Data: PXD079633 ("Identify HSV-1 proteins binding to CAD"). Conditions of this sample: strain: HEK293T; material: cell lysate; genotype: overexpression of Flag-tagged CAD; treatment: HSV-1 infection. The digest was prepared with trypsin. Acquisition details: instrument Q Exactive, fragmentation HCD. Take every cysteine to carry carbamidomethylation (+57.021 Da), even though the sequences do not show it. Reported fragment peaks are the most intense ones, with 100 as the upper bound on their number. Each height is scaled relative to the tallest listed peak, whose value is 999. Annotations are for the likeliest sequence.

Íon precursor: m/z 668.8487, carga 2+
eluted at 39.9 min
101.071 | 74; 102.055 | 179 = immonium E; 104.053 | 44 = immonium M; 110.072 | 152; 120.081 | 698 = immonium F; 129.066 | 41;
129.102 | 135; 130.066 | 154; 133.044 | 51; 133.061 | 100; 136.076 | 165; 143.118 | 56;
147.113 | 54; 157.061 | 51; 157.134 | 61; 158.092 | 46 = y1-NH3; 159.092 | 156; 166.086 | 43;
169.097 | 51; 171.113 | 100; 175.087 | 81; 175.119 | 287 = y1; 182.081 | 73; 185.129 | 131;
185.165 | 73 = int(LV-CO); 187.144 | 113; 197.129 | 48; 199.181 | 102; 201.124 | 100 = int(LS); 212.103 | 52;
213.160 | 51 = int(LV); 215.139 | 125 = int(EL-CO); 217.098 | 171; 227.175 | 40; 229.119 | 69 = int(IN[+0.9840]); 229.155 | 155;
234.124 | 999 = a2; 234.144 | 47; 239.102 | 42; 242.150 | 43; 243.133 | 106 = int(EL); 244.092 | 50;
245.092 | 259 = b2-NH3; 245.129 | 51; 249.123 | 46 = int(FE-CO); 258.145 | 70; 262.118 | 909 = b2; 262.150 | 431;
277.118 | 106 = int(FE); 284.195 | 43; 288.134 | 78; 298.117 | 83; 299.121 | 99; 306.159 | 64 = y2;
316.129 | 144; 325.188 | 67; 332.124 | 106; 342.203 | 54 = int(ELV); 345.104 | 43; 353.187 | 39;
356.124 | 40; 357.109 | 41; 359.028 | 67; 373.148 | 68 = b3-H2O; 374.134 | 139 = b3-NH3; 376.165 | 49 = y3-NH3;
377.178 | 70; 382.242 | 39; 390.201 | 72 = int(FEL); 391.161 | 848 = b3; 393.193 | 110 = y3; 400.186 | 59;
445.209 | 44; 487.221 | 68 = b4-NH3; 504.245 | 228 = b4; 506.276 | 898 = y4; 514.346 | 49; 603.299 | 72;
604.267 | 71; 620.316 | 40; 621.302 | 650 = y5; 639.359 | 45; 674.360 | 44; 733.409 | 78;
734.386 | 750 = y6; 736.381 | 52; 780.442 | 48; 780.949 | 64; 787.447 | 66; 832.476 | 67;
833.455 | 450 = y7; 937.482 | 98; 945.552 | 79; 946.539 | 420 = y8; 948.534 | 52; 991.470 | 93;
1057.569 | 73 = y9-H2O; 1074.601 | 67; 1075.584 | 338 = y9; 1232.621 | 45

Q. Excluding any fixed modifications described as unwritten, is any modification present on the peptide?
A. Yep: deamidation on N7.

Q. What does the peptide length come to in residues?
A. 11 residues long.

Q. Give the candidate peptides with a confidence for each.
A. NFELVIN[+0.9840]LSMR
Estimated confidence: confident, 99%
Could also be: -

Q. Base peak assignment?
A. m/z 234.124 is assigned as a2, that is, the first 2 residues (NF), charge 1+, minus CO.

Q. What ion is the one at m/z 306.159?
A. The signal at m/z 306.159 corresponds to y2, namely the last 2 residues (MR), charge 1+.

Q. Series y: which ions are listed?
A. y1, y2, y3, y4, y5, y6, y7, y8 and y9.

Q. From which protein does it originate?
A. Multifunctional protein CAD (CAD, P27708), residues 1388 to 1398.